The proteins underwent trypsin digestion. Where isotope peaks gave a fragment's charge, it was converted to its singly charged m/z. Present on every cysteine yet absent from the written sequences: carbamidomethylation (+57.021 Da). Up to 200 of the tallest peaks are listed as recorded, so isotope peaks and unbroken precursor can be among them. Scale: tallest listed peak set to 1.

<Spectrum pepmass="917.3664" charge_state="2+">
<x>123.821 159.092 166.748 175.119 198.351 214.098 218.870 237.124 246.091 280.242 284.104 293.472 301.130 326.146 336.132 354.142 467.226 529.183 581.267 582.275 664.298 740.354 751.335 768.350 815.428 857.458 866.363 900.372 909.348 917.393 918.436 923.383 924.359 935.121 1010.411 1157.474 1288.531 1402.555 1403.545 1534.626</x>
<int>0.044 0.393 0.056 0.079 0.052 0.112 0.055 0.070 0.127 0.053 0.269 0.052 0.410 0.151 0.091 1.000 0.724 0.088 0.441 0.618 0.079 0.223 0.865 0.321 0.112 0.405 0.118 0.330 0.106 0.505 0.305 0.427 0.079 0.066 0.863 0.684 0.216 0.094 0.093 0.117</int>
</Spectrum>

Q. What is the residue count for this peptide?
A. 17 amino acid residues.

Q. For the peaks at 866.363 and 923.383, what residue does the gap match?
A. Observed 57.020, residue mass 57.021, matched to glycine (G).

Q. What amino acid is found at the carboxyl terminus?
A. R (arginine).

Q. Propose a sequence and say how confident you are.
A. WNMNMFSGN[Deamidated]SGSSGSNR
Estimated probability: 99%

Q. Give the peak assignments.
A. 751.34 is y8 | 1010.41 is y11 | 1157.47 is y12 | 923.38 is y10 | 301.13 is b2 | 159.09 is W immonium | 284.10 is b2-NH3 | 1288.53 is y13 | 246.09 is internal-NM | 866.36 is y9 | 1402.56 is y14 | 529.18 is b4-NH3 | 664.30 is y7 | 175.12 is y1

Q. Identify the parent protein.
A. AFG3-like protein 2 (LOC113499196, A0A7E5W568, Trichoplusia ni), residues 91 to 107.